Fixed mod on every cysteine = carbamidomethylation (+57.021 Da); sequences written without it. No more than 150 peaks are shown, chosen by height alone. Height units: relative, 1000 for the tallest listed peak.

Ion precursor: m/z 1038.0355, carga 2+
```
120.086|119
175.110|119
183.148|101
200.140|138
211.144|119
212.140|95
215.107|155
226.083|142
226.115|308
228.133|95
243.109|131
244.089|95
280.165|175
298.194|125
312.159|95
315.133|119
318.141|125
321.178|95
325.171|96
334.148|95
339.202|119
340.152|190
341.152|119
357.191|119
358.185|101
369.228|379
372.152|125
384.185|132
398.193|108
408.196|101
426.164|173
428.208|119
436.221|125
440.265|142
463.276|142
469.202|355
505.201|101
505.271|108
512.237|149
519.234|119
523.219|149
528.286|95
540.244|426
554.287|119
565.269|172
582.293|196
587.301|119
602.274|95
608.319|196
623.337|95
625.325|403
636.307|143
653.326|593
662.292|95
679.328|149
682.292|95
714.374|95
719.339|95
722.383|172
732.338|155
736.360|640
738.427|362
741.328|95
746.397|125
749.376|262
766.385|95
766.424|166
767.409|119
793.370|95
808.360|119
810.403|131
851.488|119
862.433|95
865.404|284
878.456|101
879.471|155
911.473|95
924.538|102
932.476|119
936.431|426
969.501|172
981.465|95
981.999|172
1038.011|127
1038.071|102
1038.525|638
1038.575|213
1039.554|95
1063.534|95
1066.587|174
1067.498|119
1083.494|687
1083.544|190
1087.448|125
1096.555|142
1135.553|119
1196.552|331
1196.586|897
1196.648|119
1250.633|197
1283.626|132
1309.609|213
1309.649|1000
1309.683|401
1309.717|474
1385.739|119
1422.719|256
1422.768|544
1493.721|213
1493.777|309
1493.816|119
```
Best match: IPQNEAIIIFAEGNFWGR - almost certain, 99%
Calculated monoisotopic mass: 2074.0636 Da
Precursor mass error: -3.5 ppm
Explained intensity: 35%
Backbone bonds with an ion: 11 of 17
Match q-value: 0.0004
Protein: Ornithine aminotransferase (TASK_LOCUS9844, A0A0R3WG50)
Interpreted peaks: 183.15 is a2, 211.14 is b2, 315.13 is int. NEA, 339.20 is b3, 372.15 is int. QNE, 436.22 is b4-NH3, 469.20 is int. PQNE, 540.24 is int. PQNEA, 565.27 is b5-NH3, 582.29 is b5, 636.31 is b6-NH3, 653.33 is b6, 662.29 is y5-NH3, 679.33 is y5, 719.34 is y6-NH3, 736.36 is y6, 749.38 is b7-NH3, 766.42 is b7, 865.40 is y7, 936.43 is y8, 1083.49 is y9, 1196.59 is y10, 1309.68 is y11, 1422.77 is y12, 1493.78 is y13

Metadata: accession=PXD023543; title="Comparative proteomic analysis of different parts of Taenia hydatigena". This one is from Taenia hydatigena. Digestion was done with trypsin. Tandem mass spectra were obtained on TripleTOF 5600.